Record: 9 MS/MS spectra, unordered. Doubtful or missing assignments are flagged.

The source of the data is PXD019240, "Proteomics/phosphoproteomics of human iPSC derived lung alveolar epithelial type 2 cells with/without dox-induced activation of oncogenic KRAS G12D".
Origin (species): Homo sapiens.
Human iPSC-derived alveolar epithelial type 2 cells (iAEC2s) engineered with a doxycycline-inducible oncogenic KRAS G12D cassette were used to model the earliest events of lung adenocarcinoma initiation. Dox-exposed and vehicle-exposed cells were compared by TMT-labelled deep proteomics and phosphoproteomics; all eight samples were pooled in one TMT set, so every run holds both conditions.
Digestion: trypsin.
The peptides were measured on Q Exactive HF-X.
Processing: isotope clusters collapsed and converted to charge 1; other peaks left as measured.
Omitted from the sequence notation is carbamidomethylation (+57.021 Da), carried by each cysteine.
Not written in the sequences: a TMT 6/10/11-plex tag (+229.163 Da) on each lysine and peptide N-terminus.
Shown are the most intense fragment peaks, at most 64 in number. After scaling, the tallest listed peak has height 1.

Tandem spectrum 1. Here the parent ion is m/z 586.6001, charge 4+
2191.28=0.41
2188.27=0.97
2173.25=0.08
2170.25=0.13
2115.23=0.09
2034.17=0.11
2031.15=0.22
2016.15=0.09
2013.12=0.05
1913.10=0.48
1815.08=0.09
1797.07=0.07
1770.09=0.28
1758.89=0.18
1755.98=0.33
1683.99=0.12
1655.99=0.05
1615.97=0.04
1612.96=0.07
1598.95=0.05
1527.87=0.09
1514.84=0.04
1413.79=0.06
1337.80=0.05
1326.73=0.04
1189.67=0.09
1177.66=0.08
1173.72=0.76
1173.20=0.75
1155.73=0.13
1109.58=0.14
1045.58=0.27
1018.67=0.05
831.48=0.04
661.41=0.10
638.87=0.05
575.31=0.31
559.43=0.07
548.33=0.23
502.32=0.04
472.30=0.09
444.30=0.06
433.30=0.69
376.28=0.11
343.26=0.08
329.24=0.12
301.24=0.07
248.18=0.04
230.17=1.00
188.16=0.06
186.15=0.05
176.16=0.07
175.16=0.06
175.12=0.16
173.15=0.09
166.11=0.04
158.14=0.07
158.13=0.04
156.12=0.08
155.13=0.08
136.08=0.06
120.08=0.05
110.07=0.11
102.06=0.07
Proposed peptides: no peptide assigned

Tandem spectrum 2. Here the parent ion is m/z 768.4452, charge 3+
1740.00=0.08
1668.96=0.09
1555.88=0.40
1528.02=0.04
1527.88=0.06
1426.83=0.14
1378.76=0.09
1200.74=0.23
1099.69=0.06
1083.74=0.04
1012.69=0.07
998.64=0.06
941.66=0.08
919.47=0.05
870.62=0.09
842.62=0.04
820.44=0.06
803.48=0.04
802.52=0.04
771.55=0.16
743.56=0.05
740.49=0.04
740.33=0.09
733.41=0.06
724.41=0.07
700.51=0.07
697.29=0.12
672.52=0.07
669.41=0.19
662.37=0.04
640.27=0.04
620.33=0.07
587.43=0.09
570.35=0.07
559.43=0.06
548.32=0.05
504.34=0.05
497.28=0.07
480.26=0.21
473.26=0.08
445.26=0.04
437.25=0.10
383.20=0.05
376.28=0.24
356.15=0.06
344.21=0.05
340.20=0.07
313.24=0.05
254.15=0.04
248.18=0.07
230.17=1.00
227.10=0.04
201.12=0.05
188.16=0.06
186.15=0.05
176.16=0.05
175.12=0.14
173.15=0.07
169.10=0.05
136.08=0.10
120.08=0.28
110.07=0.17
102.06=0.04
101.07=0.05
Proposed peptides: unassigned

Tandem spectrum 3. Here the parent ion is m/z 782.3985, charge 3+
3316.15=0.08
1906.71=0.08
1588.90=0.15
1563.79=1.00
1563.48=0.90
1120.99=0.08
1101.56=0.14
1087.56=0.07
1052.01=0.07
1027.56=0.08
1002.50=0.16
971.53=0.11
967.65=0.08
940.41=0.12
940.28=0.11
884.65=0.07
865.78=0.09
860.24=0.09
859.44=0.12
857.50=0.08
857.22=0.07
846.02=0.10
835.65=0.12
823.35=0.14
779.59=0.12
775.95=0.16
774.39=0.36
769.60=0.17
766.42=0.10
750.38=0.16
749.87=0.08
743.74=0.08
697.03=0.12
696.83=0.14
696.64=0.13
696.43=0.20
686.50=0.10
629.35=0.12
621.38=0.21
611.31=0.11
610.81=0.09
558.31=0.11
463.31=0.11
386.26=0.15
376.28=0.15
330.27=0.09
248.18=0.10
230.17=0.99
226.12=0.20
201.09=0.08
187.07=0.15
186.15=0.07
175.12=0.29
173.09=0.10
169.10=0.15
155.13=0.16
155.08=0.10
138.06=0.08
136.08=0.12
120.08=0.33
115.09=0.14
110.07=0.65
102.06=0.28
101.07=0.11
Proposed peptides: no reliable match

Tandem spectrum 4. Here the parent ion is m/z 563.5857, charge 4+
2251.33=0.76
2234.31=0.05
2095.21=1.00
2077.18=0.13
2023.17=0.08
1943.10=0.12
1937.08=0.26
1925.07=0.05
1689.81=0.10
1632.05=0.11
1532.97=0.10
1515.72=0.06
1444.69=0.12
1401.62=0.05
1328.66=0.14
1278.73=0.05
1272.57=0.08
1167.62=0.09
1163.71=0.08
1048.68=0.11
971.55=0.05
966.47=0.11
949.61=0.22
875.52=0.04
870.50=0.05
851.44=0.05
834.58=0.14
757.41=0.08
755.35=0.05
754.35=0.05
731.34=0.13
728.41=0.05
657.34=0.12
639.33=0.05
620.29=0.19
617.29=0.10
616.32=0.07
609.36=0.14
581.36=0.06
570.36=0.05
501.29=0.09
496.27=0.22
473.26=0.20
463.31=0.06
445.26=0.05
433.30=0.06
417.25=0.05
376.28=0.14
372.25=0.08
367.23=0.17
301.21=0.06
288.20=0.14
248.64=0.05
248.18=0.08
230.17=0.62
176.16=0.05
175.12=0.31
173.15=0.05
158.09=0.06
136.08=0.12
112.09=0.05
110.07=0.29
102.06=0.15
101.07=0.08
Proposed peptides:
#1 GMSDVAQEKNKK (prob. 0.35)
Ions assigned:
101.07 → immonium Q
102.06 → immonium E
230.17 → intact tag
376.28 → y1
620.29 → b4
1532.97 → y7
1632.05 → y8
2251.33 → prec

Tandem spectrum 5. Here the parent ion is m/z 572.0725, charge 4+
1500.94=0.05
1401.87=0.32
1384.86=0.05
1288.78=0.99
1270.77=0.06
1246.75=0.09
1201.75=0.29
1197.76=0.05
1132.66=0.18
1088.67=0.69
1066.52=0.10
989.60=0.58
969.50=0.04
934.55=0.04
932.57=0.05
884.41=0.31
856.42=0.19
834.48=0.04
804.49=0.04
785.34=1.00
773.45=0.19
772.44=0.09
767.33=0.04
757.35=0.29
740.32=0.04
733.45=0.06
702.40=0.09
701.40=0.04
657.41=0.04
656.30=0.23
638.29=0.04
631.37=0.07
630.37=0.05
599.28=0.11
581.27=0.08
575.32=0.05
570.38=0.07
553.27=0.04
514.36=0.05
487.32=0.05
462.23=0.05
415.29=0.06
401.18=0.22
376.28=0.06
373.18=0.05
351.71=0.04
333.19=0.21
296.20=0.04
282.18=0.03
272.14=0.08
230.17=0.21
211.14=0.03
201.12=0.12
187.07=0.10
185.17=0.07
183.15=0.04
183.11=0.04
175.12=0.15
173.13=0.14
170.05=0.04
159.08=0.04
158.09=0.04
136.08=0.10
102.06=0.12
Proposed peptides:
#1 EKAAGEKVYWTCR (prob. 0.50)
Ions assigned:
102.06 → immonium E
136.08 → immonium Y
158.09 → y1-NH3
175.12 → y1
230.17 → intact tag
767.33 → y5-H2O
785.34 → y5
884.41 → y6
1384.86 → b7-NH3
1401.87 → b7
1500.94 → b8

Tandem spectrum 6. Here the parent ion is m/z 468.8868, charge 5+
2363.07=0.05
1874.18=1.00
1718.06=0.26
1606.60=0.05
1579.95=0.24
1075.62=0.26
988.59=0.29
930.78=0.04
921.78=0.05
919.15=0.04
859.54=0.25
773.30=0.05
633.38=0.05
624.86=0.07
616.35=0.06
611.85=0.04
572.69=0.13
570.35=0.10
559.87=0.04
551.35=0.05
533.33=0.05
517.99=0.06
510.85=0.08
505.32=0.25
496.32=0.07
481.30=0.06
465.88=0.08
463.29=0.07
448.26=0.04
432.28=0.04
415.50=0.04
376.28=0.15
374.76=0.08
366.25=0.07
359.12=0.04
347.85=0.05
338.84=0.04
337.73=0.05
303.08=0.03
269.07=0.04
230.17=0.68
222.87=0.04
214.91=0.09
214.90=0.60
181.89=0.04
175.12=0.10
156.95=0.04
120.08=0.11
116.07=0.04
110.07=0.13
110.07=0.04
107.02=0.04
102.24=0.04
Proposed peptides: unidentified

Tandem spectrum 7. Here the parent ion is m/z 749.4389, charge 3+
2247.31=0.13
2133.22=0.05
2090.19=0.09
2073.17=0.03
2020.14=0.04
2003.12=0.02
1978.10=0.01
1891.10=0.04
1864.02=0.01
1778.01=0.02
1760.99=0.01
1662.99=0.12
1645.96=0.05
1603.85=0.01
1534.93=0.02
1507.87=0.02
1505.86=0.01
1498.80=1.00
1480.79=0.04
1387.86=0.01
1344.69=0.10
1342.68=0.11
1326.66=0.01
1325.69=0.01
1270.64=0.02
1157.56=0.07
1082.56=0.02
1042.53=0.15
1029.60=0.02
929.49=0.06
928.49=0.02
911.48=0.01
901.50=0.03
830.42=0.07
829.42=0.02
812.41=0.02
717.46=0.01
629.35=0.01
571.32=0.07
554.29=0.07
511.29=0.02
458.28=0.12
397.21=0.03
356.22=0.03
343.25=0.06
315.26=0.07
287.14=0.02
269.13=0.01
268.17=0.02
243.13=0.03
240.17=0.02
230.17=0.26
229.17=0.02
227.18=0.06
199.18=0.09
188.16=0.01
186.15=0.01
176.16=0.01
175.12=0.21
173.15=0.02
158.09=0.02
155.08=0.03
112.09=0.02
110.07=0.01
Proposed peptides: no peptide assigned

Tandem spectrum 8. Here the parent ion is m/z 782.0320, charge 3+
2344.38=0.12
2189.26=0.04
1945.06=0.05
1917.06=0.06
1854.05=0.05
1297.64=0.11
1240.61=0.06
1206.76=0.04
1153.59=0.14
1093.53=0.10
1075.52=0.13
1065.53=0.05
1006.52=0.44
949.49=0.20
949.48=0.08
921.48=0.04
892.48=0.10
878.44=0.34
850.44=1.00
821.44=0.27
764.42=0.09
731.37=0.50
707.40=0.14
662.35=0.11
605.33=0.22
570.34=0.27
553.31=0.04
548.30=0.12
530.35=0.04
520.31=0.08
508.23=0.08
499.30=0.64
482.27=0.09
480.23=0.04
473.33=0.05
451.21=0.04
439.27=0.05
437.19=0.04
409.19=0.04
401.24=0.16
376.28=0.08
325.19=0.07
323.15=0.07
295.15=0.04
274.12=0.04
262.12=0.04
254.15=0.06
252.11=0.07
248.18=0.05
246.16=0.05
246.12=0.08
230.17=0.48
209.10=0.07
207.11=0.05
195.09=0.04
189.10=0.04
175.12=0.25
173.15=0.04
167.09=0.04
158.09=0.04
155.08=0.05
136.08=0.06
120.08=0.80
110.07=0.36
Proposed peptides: not identified

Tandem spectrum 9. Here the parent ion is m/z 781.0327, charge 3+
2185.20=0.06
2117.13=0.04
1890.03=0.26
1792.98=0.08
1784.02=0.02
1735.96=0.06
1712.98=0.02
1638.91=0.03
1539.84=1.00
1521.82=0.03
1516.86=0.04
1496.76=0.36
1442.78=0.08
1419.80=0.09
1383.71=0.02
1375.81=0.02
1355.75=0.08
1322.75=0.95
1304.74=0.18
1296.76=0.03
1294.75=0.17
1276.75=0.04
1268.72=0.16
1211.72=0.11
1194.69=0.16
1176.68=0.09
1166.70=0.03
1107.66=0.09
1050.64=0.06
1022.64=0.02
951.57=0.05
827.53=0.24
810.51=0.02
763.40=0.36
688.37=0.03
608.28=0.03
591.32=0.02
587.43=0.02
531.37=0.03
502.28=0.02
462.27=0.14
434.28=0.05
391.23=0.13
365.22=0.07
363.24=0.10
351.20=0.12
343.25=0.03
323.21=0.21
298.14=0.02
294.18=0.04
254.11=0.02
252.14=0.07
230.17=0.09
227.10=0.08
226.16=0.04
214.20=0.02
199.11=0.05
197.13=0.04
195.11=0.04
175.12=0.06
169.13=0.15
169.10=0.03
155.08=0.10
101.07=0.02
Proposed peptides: no peptide assigned